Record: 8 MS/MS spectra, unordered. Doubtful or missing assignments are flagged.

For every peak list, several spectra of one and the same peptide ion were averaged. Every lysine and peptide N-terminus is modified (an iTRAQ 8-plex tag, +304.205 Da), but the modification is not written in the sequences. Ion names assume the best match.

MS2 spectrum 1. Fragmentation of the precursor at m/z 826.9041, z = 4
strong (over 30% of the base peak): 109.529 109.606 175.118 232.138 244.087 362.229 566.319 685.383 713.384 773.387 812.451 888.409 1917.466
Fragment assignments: y1 +R (175.118); y2 +G (232.138); y7 (773.387); y8 +D (888.409); b1 +G (362.229); b3 +FG (566.319); b4 +F (713.384); b5 +V (812.451); a4 (685.383); NE internal (244.087)
Sequence: GFGFVTM(ox)SDVDELNEAISALDGQNLEGR, 90%
Theoretical neutral mass: 3303.5872 Da; Source protein: 31 kDa ribonucleoprotein, chloroplastic (CP31A, Q04836); Protein positions: 286-313; Organism: Arabidopsis thaliana

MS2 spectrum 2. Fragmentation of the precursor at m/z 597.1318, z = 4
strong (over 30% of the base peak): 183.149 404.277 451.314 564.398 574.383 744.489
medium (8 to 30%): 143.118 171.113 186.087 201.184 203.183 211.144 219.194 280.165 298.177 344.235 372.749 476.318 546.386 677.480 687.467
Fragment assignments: y1 +K (451.314); y2 +I (564.398); y3 +L (677.480); b1 +V (404.277); b3 +AV (574.383); b4 +L (687.467); b5 +G (744.489); a3 (546.386); AV-CO internal (143.118); AV internal (171.113); PL-CO internal (183.149); GQ internal (186.087); PL internal (211.144); PLS-H2O internal (280.165); PLS internal (298.177)
Sequence: VAVLGAAGGIGQPLSLLIK, 90%
Theoretical neutral mass: 2384.4980 Da; Source protein: Malate dehydrogenase, chloroplastic (At3g47520, Q9SN86); Protein positions: 85-103; Organism: Arabidopsis thaliana

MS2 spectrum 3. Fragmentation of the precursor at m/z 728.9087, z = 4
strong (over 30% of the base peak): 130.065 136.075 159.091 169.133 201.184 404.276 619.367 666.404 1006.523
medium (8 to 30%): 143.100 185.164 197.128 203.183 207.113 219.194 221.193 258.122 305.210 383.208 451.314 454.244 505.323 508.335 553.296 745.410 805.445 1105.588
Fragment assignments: y1 +K (451.314); y2 +G (508.335); y4 +GT (666.404); b1 +V (404.276); b2 +T (505.323); b3 +N (619.367); b4 +W (805.445); b6 +SN (1006.523); b7 +V (1105.588); PV-CO internal (169.133); PV internal (197.128); WA internal (258.122); PVW internal (383.208); PVWA internal (454.244); imm. Y (136.075); imm. W (159.091); intact tag (305.210)
Sequence: VTNWSNVVIAYEPVWAIGTGK, 90%
Theoretical neutral mass: 2911.6057 Da; Source protein: Triosephosphate isomerase, cytosolic (CTIMC, P48491); Protein positions: 155-175; Organism: Arabidopsis thaliana

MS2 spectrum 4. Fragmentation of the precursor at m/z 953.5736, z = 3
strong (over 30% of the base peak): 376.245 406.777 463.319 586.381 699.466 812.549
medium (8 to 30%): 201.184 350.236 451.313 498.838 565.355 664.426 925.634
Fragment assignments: y1 +K (451.313); y2 +N (565.355); y3 +V (664.426); b1 +A (376.245); b3 +PL (586.381); b4 +L (699.466); b5 +I (812.549); b6 +I (925.634)
Sequence: APLLIIAEDVTGEALATLVVNK, 90%
Theoretical neutral mass: 2857.6990 Da; Source protein: Chaperonin 60 subunit alpha 1, chloroplastic (CPN60A1, P21238); Protein positions: 289-310; Organism: Arabidopsis thaliana

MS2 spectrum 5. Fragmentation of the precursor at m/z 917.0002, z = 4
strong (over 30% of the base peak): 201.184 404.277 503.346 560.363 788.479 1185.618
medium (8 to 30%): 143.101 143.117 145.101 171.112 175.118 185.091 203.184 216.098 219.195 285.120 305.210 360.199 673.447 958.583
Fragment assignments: y1 +R (175.118); y3 +GQ (360.199); y11 (1185.618); b1 +V (404.277); b2 +V (503.346); b3 +G (560.363); b4 +I (673.447); b5 +D (788.479); b7 +LG (958.583); GI-CO internal (143.117); GI internal (171.112); TN internal (216.098); intact tag (305.210)
Sequence: VVGIDLGTTNSAVAAMEGGKPTIVTNAEGQR, 90%
Theoretical neutral mass: 3663.9715 Da

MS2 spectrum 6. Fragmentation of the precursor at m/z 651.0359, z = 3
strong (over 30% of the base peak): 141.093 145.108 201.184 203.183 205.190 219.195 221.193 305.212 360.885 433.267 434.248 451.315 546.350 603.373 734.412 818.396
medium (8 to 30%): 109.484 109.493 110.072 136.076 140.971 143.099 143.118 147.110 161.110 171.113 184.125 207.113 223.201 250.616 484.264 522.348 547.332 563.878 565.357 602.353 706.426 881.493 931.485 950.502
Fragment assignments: y1 +K (451.315); y2 +N (565.357); b1 +Q (433.267); b2 +I (546.350); b3 +G (603.373); b4 +M (734.412); b6-H2O (950.502); a4 (706.426); intact tag (305.212)
Sequence: QIGMFSFTGLNK, 99%
Theoretical neutral mass: 1950.0858 Da; Source protein: Aspartate aminotransferase, chloroplastic (ASP5, P46248); Protein positions: 397-408; Organism: Arabidopsis thaliana

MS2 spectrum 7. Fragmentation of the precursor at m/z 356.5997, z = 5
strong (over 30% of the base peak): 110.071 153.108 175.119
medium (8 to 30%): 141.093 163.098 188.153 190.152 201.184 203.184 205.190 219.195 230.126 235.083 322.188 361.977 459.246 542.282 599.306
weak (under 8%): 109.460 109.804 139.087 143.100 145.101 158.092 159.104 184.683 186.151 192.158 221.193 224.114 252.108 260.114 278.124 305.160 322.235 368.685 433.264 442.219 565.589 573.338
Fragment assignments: y1 +R (175.119); y2 +F (322.188); y3 +H (459.246); y3(2+) (230.126); y1-NH3 (158.092); y2-NH3 (305.160); y3-NH3 (442.219); y4-CH4SO (542.282); y5-CH4SO (599.306); imm. H (110.071)
Sequence: QKNHGM(ox)HFR, 99%
Theoretical neutral mass: 1777.9620 Da; Source protein: Ribulose bisphosphate carboxylase large chain (rbcL, O03042); Protein positions: 304-312; Organism: Arabidopsis thaliana

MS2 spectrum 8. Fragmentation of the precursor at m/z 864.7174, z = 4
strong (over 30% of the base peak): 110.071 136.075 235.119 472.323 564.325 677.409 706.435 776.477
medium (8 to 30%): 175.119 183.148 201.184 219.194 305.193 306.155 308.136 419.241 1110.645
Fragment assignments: y1 +R (175.119); y4 +AIL (472.323); y5(2+) +H (305.193); y6 +P (706.435); y10 (1110.645); b3 +TTG (564.325); b4 +I (677.409); b5 +V (776.477); PH internal (235.119); PHA internal (306.155); LPHA internal (419.241); imm. H (110.071); imm. Y (136.075)
Sequence: TTGIVLDSGDGVSHTVPIYEGFSLPHAILR, 45%; or TTGIVLDSGDGVSHTVPIYEGYALPHAILR, 40%
Different peptides fit this precursor.

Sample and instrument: Sampled organism(s): Arabidopsis thaliana. Which fragmentation method? HCD.